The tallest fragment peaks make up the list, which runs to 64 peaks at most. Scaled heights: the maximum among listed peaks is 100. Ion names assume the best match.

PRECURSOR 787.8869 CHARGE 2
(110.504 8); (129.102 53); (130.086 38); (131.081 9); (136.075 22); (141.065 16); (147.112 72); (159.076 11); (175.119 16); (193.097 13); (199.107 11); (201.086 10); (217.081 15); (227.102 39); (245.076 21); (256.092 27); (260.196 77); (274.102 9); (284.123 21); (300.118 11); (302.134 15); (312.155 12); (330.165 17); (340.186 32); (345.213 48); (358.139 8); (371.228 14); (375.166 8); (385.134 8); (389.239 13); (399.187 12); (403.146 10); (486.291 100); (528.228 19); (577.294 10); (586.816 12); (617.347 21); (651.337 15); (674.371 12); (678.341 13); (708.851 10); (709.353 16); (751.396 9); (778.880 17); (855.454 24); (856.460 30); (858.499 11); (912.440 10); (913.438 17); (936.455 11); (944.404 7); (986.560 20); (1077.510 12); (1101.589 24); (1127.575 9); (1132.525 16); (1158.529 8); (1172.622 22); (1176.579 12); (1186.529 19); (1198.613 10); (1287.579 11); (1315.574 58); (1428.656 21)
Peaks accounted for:
y1+ +K	147.112
y2+ +L	260.196
y3+ +E	389.239
y7+	858.499
y8+ +Q	986.560
y9+ +D	1101.589
y10+ +A	1172.622
y10++	586.816
y11++ +E	651.337
y12++ +D	708.851
b2+ +GT	159.076
b3+ +D	274.102
b4+ +E	403.146
b9+	944.404
b11+ +LE	1186.529
b12+ +E	1315.574
b13+ +L	1428.656
y1-H2O+	129.102
y1-NH3+	130.086
y3-H2O+	371.228
b2-H2O+	141.065
b3-H2O+	256.092
b4-H2O+	385.134
a2+	131.081
a11+	1158.529
a12+	1287.579
p-H2O++	778.880
internal EA	201.086
internal TD	217.081
internal DE	245.076
y12++ 13C	709.353
Proposed sequence: GTDEADQARLEELK [secure]
Theoretical neutral mass: 1573.7584 Da; Precursor mass error: +0.6 ppm; Share of listed intensity explained: 52%; Cleavages seen: 10 of 13; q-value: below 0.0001; Observed mass: 1573.759 Da

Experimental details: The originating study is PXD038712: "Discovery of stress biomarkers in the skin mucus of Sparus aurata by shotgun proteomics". Species: Sparus aurata. Protein digestion was performed with trypsin. Instrument: Q Exactive.